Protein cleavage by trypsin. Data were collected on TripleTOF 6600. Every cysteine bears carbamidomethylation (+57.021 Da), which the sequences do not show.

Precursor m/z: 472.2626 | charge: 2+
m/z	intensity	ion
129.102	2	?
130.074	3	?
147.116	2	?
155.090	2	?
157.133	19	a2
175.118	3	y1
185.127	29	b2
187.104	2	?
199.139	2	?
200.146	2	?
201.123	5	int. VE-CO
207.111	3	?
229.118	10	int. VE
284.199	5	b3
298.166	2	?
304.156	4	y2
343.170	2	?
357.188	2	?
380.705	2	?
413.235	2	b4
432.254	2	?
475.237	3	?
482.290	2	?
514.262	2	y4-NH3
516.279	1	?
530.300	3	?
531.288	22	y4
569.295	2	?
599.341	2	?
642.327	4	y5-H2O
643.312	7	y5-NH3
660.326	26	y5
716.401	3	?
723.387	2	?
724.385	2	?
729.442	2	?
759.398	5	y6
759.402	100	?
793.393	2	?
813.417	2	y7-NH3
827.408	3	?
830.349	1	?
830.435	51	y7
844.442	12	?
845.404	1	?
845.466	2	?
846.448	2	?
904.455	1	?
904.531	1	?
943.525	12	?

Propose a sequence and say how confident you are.
IAVENLER
Confidence in the match: firm
Other possibilities: nothing close

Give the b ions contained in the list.
b2, b3 and b4.